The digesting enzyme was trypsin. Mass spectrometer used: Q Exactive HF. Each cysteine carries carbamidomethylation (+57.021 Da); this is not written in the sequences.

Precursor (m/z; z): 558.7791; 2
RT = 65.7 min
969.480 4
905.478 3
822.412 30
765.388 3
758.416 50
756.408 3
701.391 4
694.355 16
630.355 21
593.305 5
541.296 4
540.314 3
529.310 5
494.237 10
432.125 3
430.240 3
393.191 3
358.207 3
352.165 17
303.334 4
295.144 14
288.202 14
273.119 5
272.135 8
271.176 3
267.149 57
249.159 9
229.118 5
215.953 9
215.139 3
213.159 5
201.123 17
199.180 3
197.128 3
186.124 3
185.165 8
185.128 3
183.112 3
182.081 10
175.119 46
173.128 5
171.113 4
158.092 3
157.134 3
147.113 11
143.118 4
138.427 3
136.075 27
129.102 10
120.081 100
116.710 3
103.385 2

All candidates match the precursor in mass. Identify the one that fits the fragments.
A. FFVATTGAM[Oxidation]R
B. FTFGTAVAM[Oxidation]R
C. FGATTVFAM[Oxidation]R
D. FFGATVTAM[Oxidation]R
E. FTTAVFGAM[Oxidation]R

D, i.e. FFGATVTAM[Oxidation]R. Compare the matched b and y ions: 5 for A, 3 for B, 3 for C, 10 for D and 3 for E.

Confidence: 99%
Fragment assignments:
  175.119 y1
  393.191 y3
  494.237 y4
  593.305 y5
  694.355 y6
  765.388 y7
  822.412 y8
  969.480 y9
  295.144 b2
  352.165 b3
  158.092 y1-17
  430.240 y4-64
  529.310 y5-64
  630.355 y6-64
  701.391 y7-64
  758.416 y8-64
  905.478 y9-64
  267.149 a2
  173.128 int TV-28
  183.112 int TV-18
  201.123 int TV
  120.081 immonium F